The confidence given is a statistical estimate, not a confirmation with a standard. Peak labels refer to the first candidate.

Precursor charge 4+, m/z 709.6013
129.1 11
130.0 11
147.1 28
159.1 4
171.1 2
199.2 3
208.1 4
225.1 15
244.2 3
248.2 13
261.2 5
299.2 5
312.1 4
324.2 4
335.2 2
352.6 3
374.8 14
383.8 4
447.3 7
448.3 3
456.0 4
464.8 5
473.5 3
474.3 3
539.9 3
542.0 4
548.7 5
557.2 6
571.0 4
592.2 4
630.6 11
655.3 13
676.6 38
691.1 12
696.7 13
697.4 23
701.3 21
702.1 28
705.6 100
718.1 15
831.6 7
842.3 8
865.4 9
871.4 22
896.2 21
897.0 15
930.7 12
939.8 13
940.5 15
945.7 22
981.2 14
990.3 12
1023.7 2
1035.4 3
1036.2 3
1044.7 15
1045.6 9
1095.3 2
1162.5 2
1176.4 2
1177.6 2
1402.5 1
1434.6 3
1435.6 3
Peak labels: {"129.1": "y1-H2O", "130.0": "y1-NH3", "147.1": "y1", "225.1": "b2", "312.1": "b3", "324.2": "b6^2", "374.8": "b7^2", "383.8": "y6^2", "630.6": "y16^3", "696.7": "y18^3", "701.3": "b13^2", "718.1": "y12^2", "842.3": "y22^3", "871.4": "y23^3", "945.7": "y16^2", "1044.7": "y18^2", "1434.6": "y12", "1435.6": "y12 isotope"}
ID: SHSPTHTPTPETKPPTEDELHQQIK
Match confidence: 0.90
Competing matches: none
Precursor error: -2.6 ppm; Explained intensity: 33%; Protein match: Regulator of G-protein signaling 7 (Rgs7, O54829); Location: 239-263; Observed mass: 2834.376 Da

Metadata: Biological source: Mus musculus. Sample conditions: strain: Swiss; material: brain synaptic membrane fraction; time: postnatal day 15; extract: immunoprecipitation, on-bead tryptic digest. The digest was prepared with trypsin. Measured on Orbitrap Fusion Lumos (HCD). Expect fragment mass errors of up to 0.5 m/z.